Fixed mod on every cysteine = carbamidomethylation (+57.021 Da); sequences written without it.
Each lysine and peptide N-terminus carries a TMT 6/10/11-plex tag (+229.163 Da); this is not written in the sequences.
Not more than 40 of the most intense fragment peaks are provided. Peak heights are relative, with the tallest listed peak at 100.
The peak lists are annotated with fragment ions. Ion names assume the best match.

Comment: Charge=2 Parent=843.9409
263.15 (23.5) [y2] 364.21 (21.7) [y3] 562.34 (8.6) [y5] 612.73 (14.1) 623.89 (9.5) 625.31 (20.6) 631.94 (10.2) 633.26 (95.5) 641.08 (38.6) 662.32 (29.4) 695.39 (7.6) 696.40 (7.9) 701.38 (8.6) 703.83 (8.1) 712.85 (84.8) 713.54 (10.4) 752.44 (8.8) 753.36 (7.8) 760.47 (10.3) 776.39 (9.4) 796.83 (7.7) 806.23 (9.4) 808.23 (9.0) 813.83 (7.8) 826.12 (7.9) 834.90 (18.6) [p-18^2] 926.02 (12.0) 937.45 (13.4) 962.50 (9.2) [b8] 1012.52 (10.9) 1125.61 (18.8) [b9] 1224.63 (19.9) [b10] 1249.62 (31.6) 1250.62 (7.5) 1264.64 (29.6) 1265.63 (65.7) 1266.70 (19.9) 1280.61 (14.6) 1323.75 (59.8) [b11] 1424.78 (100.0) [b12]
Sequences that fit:
- LSSTESGAYVVTPF: 99%
Elemental formula: C74[13C]4H120N15[15N]O25
Precursor error: -2.5 ppm
Matched intensity: 31%
Bonds covered: 5 of 13
Termini: one end was not made by the enzyme
Stretches of unproven order: L1-A8, P13-F14

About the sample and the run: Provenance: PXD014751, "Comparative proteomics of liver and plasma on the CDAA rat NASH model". Source organism: Rattus norvegicus. Sample details: strain: Han Wistar (RjHan:WI); time: 12 weeks on diet; diet: CDAA and CSAA animals mixed in one TMT plex. Proteins were subjected to digestion with trypsin. Note that the data were acquired on Orbitrap Fusion Lumos with CID fragmentation. The fragment scans are low resolution (about ±0.5 m/z).